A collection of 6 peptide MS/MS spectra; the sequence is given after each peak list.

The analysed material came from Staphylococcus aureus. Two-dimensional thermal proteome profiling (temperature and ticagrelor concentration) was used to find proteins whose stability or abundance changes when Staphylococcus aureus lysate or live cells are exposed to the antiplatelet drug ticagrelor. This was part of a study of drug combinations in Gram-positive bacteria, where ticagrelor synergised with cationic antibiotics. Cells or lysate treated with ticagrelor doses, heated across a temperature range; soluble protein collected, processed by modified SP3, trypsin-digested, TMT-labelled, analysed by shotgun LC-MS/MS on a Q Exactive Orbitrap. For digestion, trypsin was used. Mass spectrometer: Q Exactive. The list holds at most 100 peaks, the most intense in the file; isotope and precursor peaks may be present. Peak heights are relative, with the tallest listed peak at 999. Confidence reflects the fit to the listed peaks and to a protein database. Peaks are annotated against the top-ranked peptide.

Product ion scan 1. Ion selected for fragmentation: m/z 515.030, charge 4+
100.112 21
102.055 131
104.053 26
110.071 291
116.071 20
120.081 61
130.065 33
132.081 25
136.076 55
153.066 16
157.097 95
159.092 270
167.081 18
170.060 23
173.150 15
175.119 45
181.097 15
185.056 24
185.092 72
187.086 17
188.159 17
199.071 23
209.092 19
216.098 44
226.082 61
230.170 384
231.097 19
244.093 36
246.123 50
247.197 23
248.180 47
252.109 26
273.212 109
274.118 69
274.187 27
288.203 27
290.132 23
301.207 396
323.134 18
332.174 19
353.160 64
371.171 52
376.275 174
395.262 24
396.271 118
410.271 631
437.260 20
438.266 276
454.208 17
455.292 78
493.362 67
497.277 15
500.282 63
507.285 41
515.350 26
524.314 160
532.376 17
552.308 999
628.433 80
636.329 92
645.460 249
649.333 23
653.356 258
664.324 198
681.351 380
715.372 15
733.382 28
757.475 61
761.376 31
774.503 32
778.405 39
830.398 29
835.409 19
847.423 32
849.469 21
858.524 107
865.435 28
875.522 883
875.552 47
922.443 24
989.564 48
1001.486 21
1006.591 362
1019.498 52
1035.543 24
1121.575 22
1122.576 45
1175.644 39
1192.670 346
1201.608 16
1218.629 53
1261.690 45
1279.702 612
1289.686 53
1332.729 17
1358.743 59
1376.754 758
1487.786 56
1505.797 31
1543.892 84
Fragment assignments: {"376.275": "y1 +K(+229.16)", "532.376": "y2 +R", "645.460": "y3 +L", "774.503": "y4 +E", "875.552": "y5 +T", "1006.591": "y6 +M", "1192.670": "y7 +W", "1279.702": "y8 +S", "1376.754": "y9 +P", "1505.797": "y10 +E", "301.207": "b1 +(+229.16)-A", "438.266": "b2 +H", "552.308": "b3 +N", "681.351": "b4 +E", "778.405": "b5 +P", "865.435": "b6 +S", "628.433": "y3-NH3", "757.475": "y4-NH3", "858.524": "y5-NH3", "989.564": "y6-NH3", "1175.644": "y7-NH3", "1261.690": "y8-H2O", "1358.743": "y9-H2O", "1487.786": "y10-H2O", "664.324": "b4-NH3", "332.174": "b4-H2O 2+", "761.376": "b5-NH3", "847.423": "b6-H2O", "273.212": "a1", "410.271": "a2", "524.314": "a3", "653.356": "a4", "157.097": "PS-CO internal", "167.081": "PS-H2O internal", "185.092": "PS internal", "216.098": "NE-CO internal", "226.082": "NE-H2O internal", "231.097": "TE internal", "244.093": "NE internal", "246.123": "SW-CO internal", "252.109": "HN internal", "274.118": "SW internal", "353.160": "PSW-H2O internal", "371.171": "PSW internal", "500.282": "TELR internal", "102.055": "imm(E)", "104.053": "imm(M)", "110.071": "imm(H)", "159.092": "imm(W)", "230.170": "tag ion"}
First choice: (+229.16)-AHNEPSWMTELRK(+229.16) (0.99)

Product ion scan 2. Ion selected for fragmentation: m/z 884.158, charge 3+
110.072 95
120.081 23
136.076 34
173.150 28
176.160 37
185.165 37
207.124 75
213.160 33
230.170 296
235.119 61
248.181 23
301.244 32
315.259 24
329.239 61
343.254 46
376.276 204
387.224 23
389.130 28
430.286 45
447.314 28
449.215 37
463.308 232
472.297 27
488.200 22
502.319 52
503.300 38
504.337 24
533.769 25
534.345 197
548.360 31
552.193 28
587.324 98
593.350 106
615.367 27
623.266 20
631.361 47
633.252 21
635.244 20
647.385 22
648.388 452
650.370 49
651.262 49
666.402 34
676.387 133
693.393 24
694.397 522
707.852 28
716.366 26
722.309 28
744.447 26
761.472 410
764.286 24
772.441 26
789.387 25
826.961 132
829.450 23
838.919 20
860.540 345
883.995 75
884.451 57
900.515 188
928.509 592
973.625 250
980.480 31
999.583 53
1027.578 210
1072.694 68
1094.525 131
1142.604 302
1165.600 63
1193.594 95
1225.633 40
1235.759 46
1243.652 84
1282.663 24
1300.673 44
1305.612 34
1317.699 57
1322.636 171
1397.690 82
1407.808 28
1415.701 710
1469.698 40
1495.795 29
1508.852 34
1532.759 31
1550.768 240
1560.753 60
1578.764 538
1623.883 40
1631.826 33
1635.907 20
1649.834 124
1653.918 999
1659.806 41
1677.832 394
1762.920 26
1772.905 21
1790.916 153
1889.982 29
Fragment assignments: {"376.276": "y1 +K(+229.16)", "463.308": "y2 +S", "534.345": "y3 +A", "648.388": "y4 +N", "761.472": "y5 +I", "860.540": "y6 +V", "973.625": "y7 +I", "1072.694": "y8 +V", "1235.759": "y9 +Y", "1407.808": "y11 +GD", "1508.852": "y12 +T", "1623.883": "y13 +D", "329.239": "b1 +(+229.16)-V", "430.286": "b2 +T", "593.350": "b3 +Y", "694.397": "b4 +T", "928.509": "b6 +PH", "1027.578": "b7 +V", "1142.604": "b8 +D", "1243.652": "b9 +T", "1300.673": "b10 +G", "1415.701": "b11 +D", "1578.764": "b12 +Y", "1677.832": "b13 +V", "1790.916": "b14 +I", "1889.982": "b15 +V", "631.361": "y4-NH3", "744.447": "y5-NH3", "676.387": "b4-H2O", "1225.633": "b9-H2O", "1282.663": "b10-H2O", "1397.690": "b11-H2O", "1560.753": "b12-H2O", "1772.905": "b14-H2O", "301.244": "a1", "666.402": "a4", "900.515": "a6", "999.583": "a7", "1550.768": "a12", "1649.834": "a13", "1762.920": "a14", "185.165": "VI-CO internal", "207.124": "PH-CO internal", "213.160": "VI internal", "235.119": "PH internal", "389.130": "DTGD internal", "449.215": "PHVD internal", "110.072": "imm(H)", "136.076": "imm(Y)", "230.170": "tag ion"}
First choice: (+229.16)-VTYTPHVDTGDYVIVINASK(+229.16) (0.99)

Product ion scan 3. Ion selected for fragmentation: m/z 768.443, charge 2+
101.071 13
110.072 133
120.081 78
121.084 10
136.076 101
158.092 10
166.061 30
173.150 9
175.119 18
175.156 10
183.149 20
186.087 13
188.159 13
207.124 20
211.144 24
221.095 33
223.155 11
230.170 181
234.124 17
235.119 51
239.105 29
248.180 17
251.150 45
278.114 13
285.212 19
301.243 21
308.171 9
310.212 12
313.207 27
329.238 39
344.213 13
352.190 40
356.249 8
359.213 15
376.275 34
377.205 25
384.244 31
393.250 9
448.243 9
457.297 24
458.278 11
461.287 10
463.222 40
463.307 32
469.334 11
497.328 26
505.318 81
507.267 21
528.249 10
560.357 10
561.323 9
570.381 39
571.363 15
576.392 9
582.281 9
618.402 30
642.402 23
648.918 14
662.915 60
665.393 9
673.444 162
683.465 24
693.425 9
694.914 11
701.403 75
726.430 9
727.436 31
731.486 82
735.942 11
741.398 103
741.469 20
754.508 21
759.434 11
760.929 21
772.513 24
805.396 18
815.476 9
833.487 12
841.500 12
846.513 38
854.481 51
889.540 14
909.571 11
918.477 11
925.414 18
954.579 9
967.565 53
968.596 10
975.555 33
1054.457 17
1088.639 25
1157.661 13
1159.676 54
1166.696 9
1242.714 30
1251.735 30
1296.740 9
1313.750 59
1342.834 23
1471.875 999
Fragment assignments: {"505.318": "y2 +K(+229.16)E", "618.402": "y3 +I", "731.486": "y4 +L", "846.513": "y5 +D", "975.555": "y6 +E", "1088.639": "y7 +L", "1159.676": "y8 +A", "377.205": "b1 +(+229.16)-M(+15.99)", "448.243": "b2 +A", "561.323": "b3 +L", "805.396": "b5 +ED", "918.477": "b6 +L", "694.914": "b8 2+ +IK(+229.16)", "384.244": "b2-CH4SO", "497.328": "b3-CH4SO", "741.398": "b5-CH4SO", "854.481": "b6-CH4SO", "967.565": "b7-CH4SO", "759.434": "p-H2O 2+", "230.170": "tag ion"}
First choice: (+229.16)-M(+15.99)ALEDLIK(+229.16)E (0.90)

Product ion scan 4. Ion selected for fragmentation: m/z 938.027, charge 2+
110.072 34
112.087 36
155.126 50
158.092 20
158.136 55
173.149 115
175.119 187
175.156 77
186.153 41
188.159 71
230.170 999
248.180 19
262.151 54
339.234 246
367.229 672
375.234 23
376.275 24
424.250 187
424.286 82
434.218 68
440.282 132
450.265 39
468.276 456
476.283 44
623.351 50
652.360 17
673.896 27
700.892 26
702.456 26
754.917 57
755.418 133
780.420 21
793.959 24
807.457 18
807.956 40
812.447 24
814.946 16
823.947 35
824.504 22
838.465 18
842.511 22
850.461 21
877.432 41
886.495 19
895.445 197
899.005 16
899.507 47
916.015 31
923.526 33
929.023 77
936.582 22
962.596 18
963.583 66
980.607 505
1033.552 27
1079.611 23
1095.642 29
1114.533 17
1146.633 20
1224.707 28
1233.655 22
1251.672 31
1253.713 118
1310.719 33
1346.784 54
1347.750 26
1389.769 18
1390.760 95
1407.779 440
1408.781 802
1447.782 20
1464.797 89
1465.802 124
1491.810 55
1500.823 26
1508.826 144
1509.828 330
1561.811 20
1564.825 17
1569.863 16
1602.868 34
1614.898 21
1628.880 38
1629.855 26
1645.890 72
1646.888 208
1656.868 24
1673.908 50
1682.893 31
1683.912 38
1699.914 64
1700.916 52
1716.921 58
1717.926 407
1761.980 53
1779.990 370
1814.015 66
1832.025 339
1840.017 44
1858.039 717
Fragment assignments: {"175.119": "y1 +R", "262.151": "y2 +S", "375.234": "y3 +I", "476.283": "y4 +T", "623.351": "y5 +F", "980.607": "y6 +K(+229.16)", "1095.642": "y7 +D", "1310.719": "y9 +SQ", "1407.779": "y10 +P", "1508.826": "y11 +T", "754.917": "y11 2+", "367.229": "b1 +(+229.16)-H", "468.276": "b2 +T", "652.360": "b4 +PS", "780.420": "b5 +Q", "895.445": "b6 +D", "1500.823": "b9 +K(+229.16)FT", "807.457": "b10 2+ +I", "158.092": "y1-NH3", "962.596": "y6-H2O", "963.583": "y6-NH3", "1389.769": "y10-H2O", "1390.760": "y10-NH3", "1491.810": "y11-NH3", "450.265": "b2-H2O", "877.432": "b6-H2O", "1683.912": "b11-NH3", "339.234": "a1", "440.282": "a2", "929.023": "p-H2O 2+", "110.072": "imm(H)", "112.087": "imm(R-NH3)", "230.170": "tag ion"}
First choice: (+229.16)-HTPSQDK(+229.16)FTISR (0.99)

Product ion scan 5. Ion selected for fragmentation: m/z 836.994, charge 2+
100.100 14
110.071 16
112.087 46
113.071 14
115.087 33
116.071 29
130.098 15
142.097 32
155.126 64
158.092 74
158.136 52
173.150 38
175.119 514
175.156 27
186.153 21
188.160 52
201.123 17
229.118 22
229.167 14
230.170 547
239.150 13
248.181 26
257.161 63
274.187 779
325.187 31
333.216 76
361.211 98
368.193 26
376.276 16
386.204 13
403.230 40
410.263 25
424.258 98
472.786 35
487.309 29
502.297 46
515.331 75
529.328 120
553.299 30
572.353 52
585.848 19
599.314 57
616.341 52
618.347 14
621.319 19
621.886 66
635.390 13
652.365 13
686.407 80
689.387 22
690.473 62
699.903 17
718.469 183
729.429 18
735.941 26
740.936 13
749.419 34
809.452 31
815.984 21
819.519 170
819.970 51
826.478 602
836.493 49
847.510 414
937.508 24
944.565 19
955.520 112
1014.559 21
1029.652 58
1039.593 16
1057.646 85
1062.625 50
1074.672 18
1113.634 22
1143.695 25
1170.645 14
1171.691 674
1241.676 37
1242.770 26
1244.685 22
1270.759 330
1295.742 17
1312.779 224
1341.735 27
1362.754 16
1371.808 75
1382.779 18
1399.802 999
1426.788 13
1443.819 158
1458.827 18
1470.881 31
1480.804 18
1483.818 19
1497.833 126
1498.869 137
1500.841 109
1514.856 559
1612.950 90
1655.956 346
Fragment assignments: {"175.119": "y1 +R", "274.187": "y2 +V", "403.230": "y3 +E", "502.297": "y4 +V", "616.341": "y5 +N", "729.429": "y6 +L", "826.478": "y7 +P", "955.520": "y8 +E", "1312.779": "y9 +K(+229.16)", "361.211": "b1 +(+229.16)-M", "718.469": "b2 +K(+229.16)", "847.510": "b3 +E", "944.565": "b4 +P", "1057.646": "b5 +L", "529.328": "b5 2+", "1171.691": "b6 +N", "1270.759": "b7 +V", "1399.802": "b8 +E", "1498.869": "b9 +V", "158.092": "y1-NH3", "257.161": "y2-NH3", "386.204": "y3-NH3", "599.314": "y5-NH3", "809.452": "y7-NH3", "937.508": "y8-H2O", "1295.742": "y9-NH3", "1382.779": "b8-NH3", "740.936": "b9-H2O 2+", "333.216": "a1", "690.473": "a2", "819.519": "a3", "1029.652": "a5", "1143.695": "a6", "1242.770": "a7", "1371.808": "a8", "1470.881": "a9", "201.123": "VE-CO internal", "229.118": "VE internal", "325.187": "PLN internal", "424.258": "PLNV internal", "487.309": "K(+229.16)E internal", "553.299": "PLNVE internal", "652.365": "PLNVEV internal", "112.087": "imm(R-NH3)", "230.170": "tag ion"}
First choice: (+229.16)-MK(+229.16)EPLNVEVR (0.99)

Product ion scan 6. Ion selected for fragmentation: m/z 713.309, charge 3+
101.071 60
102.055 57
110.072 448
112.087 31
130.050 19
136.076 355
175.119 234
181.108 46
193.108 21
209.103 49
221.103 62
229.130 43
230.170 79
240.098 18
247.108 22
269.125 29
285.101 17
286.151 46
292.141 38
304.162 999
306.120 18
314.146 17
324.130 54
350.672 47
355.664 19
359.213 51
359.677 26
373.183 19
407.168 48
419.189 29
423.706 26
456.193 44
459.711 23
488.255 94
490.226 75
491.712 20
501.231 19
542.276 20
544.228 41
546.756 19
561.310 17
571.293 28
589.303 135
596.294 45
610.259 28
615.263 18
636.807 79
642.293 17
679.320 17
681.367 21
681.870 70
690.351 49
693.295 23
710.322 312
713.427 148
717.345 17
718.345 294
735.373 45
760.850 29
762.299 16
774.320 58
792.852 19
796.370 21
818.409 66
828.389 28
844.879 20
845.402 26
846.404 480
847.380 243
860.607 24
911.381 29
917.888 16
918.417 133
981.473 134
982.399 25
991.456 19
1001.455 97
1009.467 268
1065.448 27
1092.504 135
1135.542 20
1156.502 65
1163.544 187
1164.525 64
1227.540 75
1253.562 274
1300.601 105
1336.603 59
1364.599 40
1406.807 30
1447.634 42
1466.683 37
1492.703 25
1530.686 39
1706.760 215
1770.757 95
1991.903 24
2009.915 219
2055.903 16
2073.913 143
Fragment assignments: {"175.119": "y1 +R", "304.162": "y2 +E", "419.189": "y3 +D", "490.226": "y4 +A", "314.146": "y5 2+ +H", "774.320": "y6 +M(+15.99)", "911.381": "y7 +H", "456.193": "y7 2+", "491.712": "y8 2+ +A", "359.213": "b1 +(+229.16)-E", "488.255": "b2 +E", "589.303": "b3 +T", "718.345": "b4 +E", "846.404": "b5 +Q", "1009.467": "b6 +Y", "1156.502": "b7 +M(+15.99)", "1227.540": "b8 +A", "1364.599": "b9 +H", "917.888": "b13 2+", "286.151": "y2-H2O", "610.259": "y5-NH3", "710.322": "y6-CH4SO", "847.380": "y7-CH4SO", "918.417": "y8-CH4SO", "459.711": "y8-CH4SO 2+", "1065.448": "y9-CH4SO", "571.293": "b3-H2O", "828.389": "b5-H2O", "991.456": "b6-H2O", "1092.504": "b7-CH4SO", "1163.544": "b8-CH4SO", "1300.601": "b9-CH4SO", "1447.634": "b10-CH4SO", "1770.757": "b13-CH4SO", "561.310": "a3", "690.351": "a4", "818.409": "a5", "981.473": "a6", "1336.603": "a9", "181.108": "AH-CO internal", "209.103": "AH internal", "285.101": "HM(+15.99) internal", "324.130": "HAD internal", "101.071": "imm(Q)", "102.055": "imm(E)", "110.072": "imm(H)", "112.087": "imm(R-NH3)", "136.076": "imm(Y)", "230.170": "tag ion"}
First choice: (+229.16)-EETEQYM(+15.99)AHM(+15.99)HADER (0.99)